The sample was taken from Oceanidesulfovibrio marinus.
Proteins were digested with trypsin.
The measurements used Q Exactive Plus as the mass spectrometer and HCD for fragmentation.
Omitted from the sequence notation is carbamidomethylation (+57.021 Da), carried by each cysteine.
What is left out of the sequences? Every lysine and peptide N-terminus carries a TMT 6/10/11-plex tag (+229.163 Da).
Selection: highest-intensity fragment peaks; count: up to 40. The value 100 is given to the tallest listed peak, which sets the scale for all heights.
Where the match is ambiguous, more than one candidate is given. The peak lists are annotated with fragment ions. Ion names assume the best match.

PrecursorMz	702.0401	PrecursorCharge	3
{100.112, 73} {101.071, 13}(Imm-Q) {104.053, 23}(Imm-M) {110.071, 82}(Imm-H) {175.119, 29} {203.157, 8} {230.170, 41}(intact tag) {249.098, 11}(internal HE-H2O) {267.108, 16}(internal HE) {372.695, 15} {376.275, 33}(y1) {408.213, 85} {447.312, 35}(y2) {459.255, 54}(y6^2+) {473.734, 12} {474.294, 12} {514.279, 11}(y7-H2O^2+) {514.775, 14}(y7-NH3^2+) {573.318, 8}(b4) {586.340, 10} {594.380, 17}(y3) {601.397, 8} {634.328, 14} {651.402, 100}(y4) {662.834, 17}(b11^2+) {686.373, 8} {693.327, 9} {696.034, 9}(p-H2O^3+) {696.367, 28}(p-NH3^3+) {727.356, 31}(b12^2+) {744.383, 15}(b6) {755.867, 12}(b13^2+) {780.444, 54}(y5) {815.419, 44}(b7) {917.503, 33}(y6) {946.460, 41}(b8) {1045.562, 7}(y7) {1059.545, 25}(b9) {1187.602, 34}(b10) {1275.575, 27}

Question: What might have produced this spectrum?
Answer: GSQAGNAMLQHEGFAK (99%)

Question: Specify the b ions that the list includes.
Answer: b4, b6, b7, b8, b9, b10, b11, b12 and b13.

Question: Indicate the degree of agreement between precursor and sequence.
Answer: The theoretical value, m/z 702.0385, yields a relative error of +2.3 ppm.

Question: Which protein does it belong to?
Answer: Aldehyde dehydrogenase (E8L03_11520, A0ABX6NFZ2), residues 210 to 225.